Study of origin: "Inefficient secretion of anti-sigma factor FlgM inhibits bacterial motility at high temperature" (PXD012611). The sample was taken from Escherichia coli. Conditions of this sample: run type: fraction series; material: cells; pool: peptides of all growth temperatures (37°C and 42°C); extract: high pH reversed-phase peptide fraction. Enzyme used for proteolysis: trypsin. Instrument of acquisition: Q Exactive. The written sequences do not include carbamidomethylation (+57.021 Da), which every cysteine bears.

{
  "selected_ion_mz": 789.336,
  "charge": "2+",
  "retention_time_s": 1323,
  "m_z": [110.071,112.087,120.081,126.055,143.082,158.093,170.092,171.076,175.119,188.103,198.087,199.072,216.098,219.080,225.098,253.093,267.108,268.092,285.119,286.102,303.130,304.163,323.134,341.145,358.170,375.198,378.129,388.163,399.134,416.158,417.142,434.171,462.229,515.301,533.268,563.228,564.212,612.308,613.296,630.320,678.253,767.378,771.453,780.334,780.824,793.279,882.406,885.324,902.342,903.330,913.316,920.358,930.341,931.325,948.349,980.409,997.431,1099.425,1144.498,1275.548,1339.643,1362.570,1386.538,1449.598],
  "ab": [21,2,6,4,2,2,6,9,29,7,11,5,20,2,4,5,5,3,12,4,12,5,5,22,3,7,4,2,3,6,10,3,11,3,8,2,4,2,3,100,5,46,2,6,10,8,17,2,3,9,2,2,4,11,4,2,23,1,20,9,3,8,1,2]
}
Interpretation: QSSMFDDHPASAER
Est. probability: 99%
Modifications: none
Formula: C64H96N20O25S
Calculated monoisotopic mass: 1576.6576 Da
Cleavages seen: 13 of 13
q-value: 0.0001
From protein: Metalloprotease LoiP (loiP, P25894)
Protein positions: 225-238
Precursor neutral mass: 1576.657 Da
Peak identities: immonium H = 110.071, immonium R-17 = 112.087, immonium F = 120.081, y1-17 = 158.093, y1 = 175.119, a2 = 188.103, b2-18 = 198.087, b2-17 = 199.072, b2 = 216.098, internal SM = 219.080, internal DH-28 = 225.098, internal DH = 253.093, b3-18 = 285.119, b3-17 = 286.102, b3 = 303.130, y2 = 304.163, y3-17 = 358.170, y3 = 375.198, internal FDD = 378.129, b4-18 = 416.158, b4-17 = 417.142, b4 = 434.171, y4 = 462.229, y5 = 533.268, b5-18 = 563.228, b5-17 = 564.212, y6-18 = 612.308, y6-17 = 613.296, y6 = 630.320, b6-18 = 678.253, y7 = 767.378, p-18^2 = 780.334, p-17^2 = 780.824, b7-18 = 793.279, y8 = 882.406, a8 = 920.358, b8-18 = 930.341, b8-17 = 931.325, b8 = 948.349, y9-17 = 980.409, y9 = 997.431, y10 = 1144.498, y11 = 1275.548, y12 = 1362.570, y13 = 1449.598